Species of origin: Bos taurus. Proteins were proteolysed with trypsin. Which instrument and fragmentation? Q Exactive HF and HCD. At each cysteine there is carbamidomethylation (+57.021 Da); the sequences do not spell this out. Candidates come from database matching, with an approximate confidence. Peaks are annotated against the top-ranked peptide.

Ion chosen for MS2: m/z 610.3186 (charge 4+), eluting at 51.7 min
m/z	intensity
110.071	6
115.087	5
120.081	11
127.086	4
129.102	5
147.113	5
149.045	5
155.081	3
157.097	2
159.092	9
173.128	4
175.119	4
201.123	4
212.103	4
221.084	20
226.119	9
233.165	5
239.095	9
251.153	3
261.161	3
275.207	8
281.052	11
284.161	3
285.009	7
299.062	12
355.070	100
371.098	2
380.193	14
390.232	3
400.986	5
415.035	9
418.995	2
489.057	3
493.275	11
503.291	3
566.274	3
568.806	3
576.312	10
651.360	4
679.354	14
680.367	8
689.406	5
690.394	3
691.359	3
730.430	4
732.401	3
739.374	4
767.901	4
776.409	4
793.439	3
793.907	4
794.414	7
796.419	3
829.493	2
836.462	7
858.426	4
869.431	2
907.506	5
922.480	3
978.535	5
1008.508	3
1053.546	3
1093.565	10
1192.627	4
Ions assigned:
147.113 y1 +K
275.207 y2 +K
390.232 y3 +D
576.312 y4 +W
689.406 y5 +L
836.462 y6 +F
907.506 y7 +A
978.535 y8 +A
1093.565 y9 +D
1192.627 y10 +V
739.374 y13 2+ +PST
767.901 y14 2+ +G
380.193 b3 +IEH
493.275 b4 +L
679.354 b5 +W
776.409 b6 +P
129.102 y1-H2O
651.360 a5
566.274 internal EHLW
110.071 imm(H)
120.081 imm(F)
159.092 imm(W)
Possible identities:
1) IEHLWPQGPSTVDAAFLWDKK 0.99
Calculated mass: 2437.2430 Da
Backbone bonds with an ion: 16 of 20
From protein: Hemopexin (HPX, Q3SZV7)
Location: 290-310
Taxon: Bos taurus
Observed mass: 2437.245 Da
Order not fixed by the main ion series: I1-H3, P9-T11